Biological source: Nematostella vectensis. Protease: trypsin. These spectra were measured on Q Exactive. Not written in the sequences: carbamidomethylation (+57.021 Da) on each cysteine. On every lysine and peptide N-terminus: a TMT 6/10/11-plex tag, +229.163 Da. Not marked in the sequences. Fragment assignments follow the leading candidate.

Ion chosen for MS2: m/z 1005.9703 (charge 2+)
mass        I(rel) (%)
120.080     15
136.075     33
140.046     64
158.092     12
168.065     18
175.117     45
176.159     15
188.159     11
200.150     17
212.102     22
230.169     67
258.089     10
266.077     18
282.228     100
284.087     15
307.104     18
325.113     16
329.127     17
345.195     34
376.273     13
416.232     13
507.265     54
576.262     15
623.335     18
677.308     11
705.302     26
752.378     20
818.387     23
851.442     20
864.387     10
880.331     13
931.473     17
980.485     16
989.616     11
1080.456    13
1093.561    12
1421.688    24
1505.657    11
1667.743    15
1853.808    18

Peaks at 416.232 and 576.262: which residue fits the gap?
Taking the difference yields 160.030, in agreement with cysteine (C) with carbamidomethylation, residue mass 160.031.

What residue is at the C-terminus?
Arginine (R)

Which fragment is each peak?
mz,ion
120.080,imm. F
158.092,y1-NH3+
175.117,y1+
230.169,intact tag
345.195,b1+
416.232,b2+
507.265,y4+
576.262,b3+
677.308,a4+
705.302,b4+
818.387,b5+
864.387,y8+
931.473,b6+
1080.456,y10+

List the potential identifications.
DACELLSENGADFNAR
Certainty: high, 99%

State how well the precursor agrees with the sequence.
A theoretical m/z of 1005.9731 puts the error at -2.7 ppm.

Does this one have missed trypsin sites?
It has none.

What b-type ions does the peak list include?
b1, b2, b3, b4, b5 and b6.